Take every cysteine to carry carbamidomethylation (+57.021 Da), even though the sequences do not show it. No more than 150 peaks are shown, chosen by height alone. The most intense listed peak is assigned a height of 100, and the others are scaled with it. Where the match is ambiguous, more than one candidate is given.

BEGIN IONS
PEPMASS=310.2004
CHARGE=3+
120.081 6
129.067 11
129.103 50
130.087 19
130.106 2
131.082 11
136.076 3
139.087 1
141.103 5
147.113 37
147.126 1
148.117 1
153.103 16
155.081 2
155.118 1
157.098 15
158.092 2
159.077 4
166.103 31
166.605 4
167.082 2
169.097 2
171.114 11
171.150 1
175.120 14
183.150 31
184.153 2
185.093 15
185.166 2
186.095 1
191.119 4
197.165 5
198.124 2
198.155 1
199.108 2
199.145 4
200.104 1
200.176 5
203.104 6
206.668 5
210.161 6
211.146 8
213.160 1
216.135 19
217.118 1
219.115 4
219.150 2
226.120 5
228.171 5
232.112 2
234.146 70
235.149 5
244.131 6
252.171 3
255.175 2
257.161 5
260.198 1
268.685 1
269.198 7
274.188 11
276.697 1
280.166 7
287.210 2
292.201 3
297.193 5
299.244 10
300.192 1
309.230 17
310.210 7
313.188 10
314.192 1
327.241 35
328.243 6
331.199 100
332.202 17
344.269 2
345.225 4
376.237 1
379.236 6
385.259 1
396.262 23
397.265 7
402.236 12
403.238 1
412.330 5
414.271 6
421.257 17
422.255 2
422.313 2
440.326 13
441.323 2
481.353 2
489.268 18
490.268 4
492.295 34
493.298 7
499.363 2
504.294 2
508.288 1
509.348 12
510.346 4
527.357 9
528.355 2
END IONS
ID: KVVISAPSK
How sure: 99%
Modified residues: none; Formula: C42H77N11O12; Backbone bonds with an ion: 7 of 8; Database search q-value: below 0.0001; Measured neutral mass: 927.579 Da; Residues the ladder does not order: K1-V2
Peak annotations:
129.103	y1-H2O
130.087	y1-NH3
130.106	y1-H2O M+1
131.082	internal-SA-CO
141.103	internal-AP-CO
147.113	y1
148.117	y1 M+1
155.118	b3-H2O²⁺
157.098	y3-H2O²⁺
159.077	internal-SA
166.103	y3²⁺
166.605	y3²⁺ M+1
167.082	internal-PS-H2O
169.097	internal-AP
171.150	internal-VV-CO
185.093	internal-PS
185.166	internal-VI-CO
186.095	internal-PS M+1
199.145	internal-VV
200.176	a2
210.161	b2-H2O
211.146	b2-NH3
213.160	internal-VI
216.135	y2-H2O
217.118	y2-NH3
228.171	b2
234.146	y2
235.149	y2 M+1
255.175	b5-H2O²⁺
299.244	a3
300.192	internal-VIS
313.188	y3-H2O
314.192	y3-H2O M+1
327.241	b3
328.243	b3 M+1
331.199	y3
332.202	y3 M+1
402.236	y4
403.238	y4 M+1
412.330	a4
422.313	b4-H2O
440.326	b4
489.268	y5
490.268	y5 M+1
499.363	a5
509.348	b5-H2O
527.357	b5

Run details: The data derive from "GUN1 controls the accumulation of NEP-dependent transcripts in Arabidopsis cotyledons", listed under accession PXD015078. The sample material stems from Arabidopsis thaliana. Enzyme used for proteolysis: trypsin. Instrument = Q Exactive.